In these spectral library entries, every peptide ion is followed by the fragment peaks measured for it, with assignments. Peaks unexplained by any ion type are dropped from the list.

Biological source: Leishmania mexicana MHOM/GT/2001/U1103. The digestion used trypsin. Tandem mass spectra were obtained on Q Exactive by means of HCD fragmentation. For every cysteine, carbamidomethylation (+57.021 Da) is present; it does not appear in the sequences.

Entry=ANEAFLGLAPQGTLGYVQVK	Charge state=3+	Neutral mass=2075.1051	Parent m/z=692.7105
186.088: 68 b2
198.124: 29 internal PQ-CO
201.087: 17 internal EA
221.092: 11 internal GY
226.118: 100 internal PQ
228.134: 37 internal VQ
233.164: 8 internal FL-CO
242.150: 23 internal GLA
244.091: 33 internal NE
246.181: 34 y2
261.159: 11 internal FL
283.141: 35 internal PQG
284.195: 16 internal LGL
297.120: 20 b3-H2O
298.103: 28 b3-NH3
315.130: 78 b3
318.181: 30 internal FLG
320.160: 25 internal GYV
334.178: 8 internal LGY
356.230: 31 y3-H2O
357.212: 30 y3-NH3
369.140: 47 b4-NH3
374.239: 45 y3
384.189: 22 internal PQGT
386.167: 17 b4
389.217: 10 internal AFLG
391.195: 17 internal YVQ
448.220: 18 internal GYVQ
473.310: 45 y4
636.372: 25 y5
686.311: 18 b7-NH3
703.346: 17 b7
799.403: 10 b8-NH3
806.480: 35 y7
816.427: 9 b8
907.520: 19 y8
964.544: 75 y9
1075.569: 27 y10-NH3
1189.657: 37 y11
Probability correct: 0.98

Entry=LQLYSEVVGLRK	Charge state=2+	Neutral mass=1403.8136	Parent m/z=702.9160
201.123: 4 internal EV-CO
214.155: 5 a2
217.081: 3 internal SE
224.139: 2 b2-H2O
225.123: 22 b2-NH3
229.118: 4 internal EV
242.150: 100 b2
249.160: 5 internal LY-CO
277.154: 2 internal LY
286.186: 2 y2-NH3
355.233: 17 b3
380.147: 2 internal YSE
416.297: 2 y3
456.296: 3 y4-NH3
473.319: 14 y4
555.360: 3 y5-NH3
572.391: 19 y5
671.458: 21 y6
800.498: 18 y7
887.532: 54 y8
1050.597: 67 y9
1146.649: 3 y10-NH3
1163.679: 77 y10
1274.712: 5 y11-NH3
Probability correct: 0.99

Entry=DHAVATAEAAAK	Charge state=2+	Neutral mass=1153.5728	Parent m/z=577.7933
181.108: 2 internal HA-CO
200.140: 2 y2-H2O
201.087: 2 internal AE
201.123: 2 y2-NH3
209.103: 6 internal HA
218.151: 11 y2
225.098: 19 a2
235.082: 13 b2-H2O
242.150: 1 internal AVA
253.093: 100 b2
272.124: 5 internal AEA
289.187: 9 y3
302.135: 3 internal TAE
306.120: 14 b3-H2O
324.130: 58 b3
324.655: 2 b7-H2O 2+
343.159: 2 internal AEAA
343.199: 2 y4-NH3
360.224: 13 y4
373.171: 9 internal ATAE
395.205: 2 a4
405.189: 2 b4-H2O
423.197: 10 b4
489.266: 6 y5
494.234: 8 b5
560.296: 6 y6
595.285: 2 b6
648.305: 8 b7-H2O
661.348: 7 y7
666.322: 2 b7
732.397: 11 y8
767.367: 2 a8
777.357: 2 b8-H2O
795.362: 11 b8
831.458: 13 y9
866.403: 3 b9
902.495: 14 y10
Probability correct: 0.99

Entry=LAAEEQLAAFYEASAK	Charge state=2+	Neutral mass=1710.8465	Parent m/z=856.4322
185.129: 100 b2
200.139: 15 y2-H2O
201.087: 55 internal AE
214.155: 9 internal QL-CO
218.150: 19 y2
240.097: 17 internal EQ-H2O
241.081: 24 internal EE-H2O
242.150: 11 internal QL
256.165: 43 b3
258.109: 29 internal EQ
259.091: 18 internal EE
272.124: 22 internal AAE
283.143: 16 internal FY-CO
290.150: 12 internal AAF
293.112: 20 internal YE
305.182: 39 y3
311.140: 15 internal FY
313.187: 9 internal QLA
330.130: 23 internal AEE
353.181: 20 internal EQL-H2O
357.214: 9 a4
358.211: 9 y4-H2O
364.149: 18 internal YEA
367.198: 20 b4-H2O
369.139: 30 internal EEQ-H2O
371.192: 9 internal EQL
376.219: 48 y4
382.175: 8 internal AFY
385.207: 15 b4
387.150: 15 internal EEQ
401.166: 14 internal AAEE
440.178: 13 internal FYE
458.189: 9 internal AEEQ
505.262: 29 y5
511.216: 14 internal AFYE
624.297: 11 b6-H2O
642.314: 15 b6
668.324: 44 y6
815.393: 36 y7
886.429: 42 y8
957.467: 55 y9
1070.546: 29 y10
1181.584: 12 y11-NH3
1198.614: 8 y11
Probability correct: 0.99